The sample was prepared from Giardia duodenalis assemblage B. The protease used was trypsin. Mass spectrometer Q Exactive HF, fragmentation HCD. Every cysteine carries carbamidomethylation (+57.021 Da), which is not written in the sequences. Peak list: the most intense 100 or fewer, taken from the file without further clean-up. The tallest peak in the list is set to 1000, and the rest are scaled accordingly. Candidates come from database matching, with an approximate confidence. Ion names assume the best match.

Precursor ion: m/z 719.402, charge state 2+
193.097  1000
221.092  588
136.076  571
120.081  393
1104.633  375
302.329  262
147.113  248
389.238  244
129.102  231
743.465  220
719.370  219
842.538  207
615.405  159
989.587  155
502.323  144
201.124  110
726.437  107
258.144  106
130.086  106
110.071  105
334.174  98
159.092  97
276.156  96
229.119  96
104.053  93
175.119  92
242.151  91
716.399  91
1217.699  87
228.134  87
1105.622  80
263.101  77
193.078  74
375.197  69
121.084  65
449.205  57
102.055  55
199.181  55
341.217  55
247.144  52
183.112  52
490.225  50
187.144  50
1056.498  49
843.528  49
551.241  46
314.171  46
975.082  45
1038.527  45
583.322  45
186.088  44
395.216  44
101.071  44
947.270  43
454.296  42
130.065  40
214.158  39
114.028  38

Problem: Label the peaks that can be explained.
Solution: 147.113 y1, 276.156 y2, 389.238 y3, 502.323 y4, 615.405 y5, 743.465 y6, 842.538 y7, 989.587 y8, 1104.633 y9, 1217.699 y10, 221.092 b2, 334.174 b3, 449.205 b4, 129.102 y1-H2O, 130.086 y1-NH3, 258.144 y2-H2O, 726.437 y6-NH3, 193.097 a2, 201.124 int(LD-CO), 228.134 int(VQ), 229.119 int(LD), 242.151 int(QL), 247.144 int(FV), 263.101 int(DF), 341.217 int(VQL), 490.225 int(DFVQ), 101.071 immonium Q, 102.055 immonium E, 120.081 immonium F, 136.076 immonium Y, 121.084 immonium F 13C

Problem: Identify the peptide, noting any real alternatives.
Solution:
  GYLDFVQLLLEK (confidence 99%)

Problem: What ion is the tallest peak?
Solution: What appears at m/z 193.097 is a2, namely the first 2 residues (GY), charge 1+, minus CO.

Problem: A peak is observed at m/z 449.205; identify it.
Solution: At m/z 449.205: b4, corresponding to the first 4 residues (GYLD), charge 1+.

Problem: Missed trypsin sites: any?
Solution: No missed cleavages.